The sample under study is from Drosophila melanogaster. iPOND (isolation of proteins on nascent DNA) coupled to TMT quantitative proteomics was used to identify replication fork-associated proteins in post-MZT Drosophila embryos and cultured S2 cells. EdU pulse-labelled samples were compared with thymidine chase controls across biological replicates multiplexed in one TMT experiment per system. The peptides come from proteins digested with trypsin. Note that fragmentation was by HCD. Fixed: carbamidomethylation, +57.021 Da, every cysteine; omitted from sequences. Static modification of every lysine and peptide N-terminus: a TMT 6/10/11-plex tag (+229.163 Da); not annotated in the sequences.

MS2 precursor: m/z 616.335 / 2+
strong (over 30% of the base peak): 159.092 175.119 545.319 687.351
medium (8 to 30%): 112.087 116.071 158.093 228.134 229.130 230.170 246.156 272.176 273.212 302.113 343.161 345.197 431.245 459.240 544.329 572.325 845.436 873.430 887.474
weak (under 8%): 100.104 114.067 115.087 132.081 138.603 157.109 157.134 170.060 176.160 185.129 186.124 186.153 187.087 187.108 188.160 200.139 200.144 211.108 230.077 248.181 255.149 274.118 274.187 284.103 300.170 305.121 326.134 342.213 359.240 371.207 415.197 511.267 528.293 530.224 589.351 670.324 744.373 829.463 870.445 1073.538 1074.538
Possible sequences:
1) DNLDWLAR: near certain, 99%
Chemical formula: C52[13C]4H87N14[15N]O16
Calculated monoisotopic mass: 1230.6560 Da
Matched intensity: 81%
Cleavages seen: 7 of 7
Protein match: 26S proteasome non-ATPase regulatory subunit 1 (Rpn2, Q9V3P6)
Location: 403-410
Neutral mass: 1230.655 Da
Marked peaks:
ion	m/z
y1	175.119
y2	246.156
y3	359.240
y4	545.319
y7	887.474
b1	345.197
b2	459.240
b3	572.325
b4	687.351
b5	873.430
y1-H2O	157.109
y1-NH3	158.093
y2-NH3	229.130
y3-NH3	342.213
y4-NH3	528.293
y7-NH3	870.445
b4-NH3	670.324
a2	431.245
a3	544.329
a5	845.436
internal LA-CO	157.134
internal LA	185.129
internal NL-CO	200.139
internal NL	228.134
internal WL-CO	272.176
internal DW-CO	274.118
internal WL	300.170
internal DW	302.113
internal NLD	343.161
internal WLA	371.207
internal LDW	415.197
R-NH3 immonium	112.087
W immonium	159.092
whole tag	230.170